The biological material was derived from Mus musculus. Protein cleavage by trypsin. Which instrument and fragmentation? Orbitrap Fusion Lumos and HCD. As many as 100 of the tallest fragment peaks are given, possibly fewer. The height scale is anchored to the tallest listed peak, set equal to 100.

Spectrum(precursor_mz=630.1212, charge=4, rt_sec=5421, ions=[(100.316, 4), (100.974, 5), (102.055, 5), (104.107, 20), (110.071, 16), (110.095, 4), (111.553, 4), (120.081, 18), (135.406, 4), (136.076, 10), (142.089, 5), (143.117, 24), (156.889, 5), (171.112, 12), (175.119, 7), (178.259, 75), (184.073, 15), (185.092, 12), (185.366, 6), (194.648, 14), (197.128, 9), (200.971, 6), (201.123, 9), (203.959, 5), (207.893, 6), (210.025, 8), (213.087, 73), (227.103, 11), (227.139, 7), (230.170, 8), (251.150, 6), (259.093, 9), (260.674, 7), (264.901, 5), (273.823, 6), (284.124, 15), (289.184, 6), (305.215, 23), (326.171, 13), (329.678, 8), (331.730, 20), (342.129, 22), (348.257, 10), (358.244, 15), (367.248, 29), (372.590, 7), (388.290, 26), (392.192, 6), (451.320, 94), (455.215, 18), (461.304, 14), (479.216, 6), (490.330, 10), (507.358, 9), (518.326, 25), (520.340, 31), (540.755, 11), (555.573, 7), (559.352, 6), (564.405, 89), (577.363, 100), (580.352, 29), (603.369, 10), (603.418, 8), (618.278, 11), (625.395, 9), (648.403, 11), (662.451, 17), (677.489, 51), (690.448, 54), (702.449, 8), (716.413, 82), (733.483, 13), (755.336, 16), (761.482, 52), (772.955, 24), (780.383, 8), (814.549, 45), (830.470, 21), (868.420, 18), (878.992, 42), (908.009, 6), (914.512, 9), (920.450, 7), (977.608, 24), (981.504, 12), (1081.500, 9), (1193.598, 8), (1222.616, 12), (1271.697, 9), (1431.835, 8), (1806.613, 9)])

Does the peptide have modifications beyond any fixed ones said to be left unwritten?
Yes, the peptide carries a TMTpro tag on K2 and a TMTpro tag on K17.

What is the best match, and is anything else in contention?
SK(tmtpro)GLAPDLPEDLYHLIK(tmtpro)
Confidence: 99%

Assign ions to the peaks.
102.06: Imm-E, 110.07: Imm-H, 136.08: Imm-Y, 143.12: int(GL-28), 171.11: int(GL), 185.09: int(PD-28), 213.09: int(PD), 227.10: int(PE), 251.15: int(HL), 260.67: b2^2, 284.12: int(APD), 289.18: b3^2, 305.22: tag ion, 326.17: int(PDL), 342.13: int(PED), 451.32: y1, 455.22: int(DLPE), 490.33: int(K(tmtpro)G), 520.34: b2, 559.35: b3-18, 564.41: y2, 577.36: b3, 603.37: y7^2, 603.42: int(K(tmtpro)GL), 618.28: int(PEDLY), 662.45: a4, 677.49: y3, 690.45: b4, 716.41: y9^2, 755.34: int(PEDLYH), 761.48: b5, 772.96: y10^2, 814.55: y4, 830.47: y11^2, 878.99: y12^2, 914.51: y13^2, 977.61: y5

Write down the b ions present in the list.
b2, b3, b4 and b5.

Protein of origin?
Small ribosomal subunit protein uS15 (Rps13, P62301), residues 77 to 93.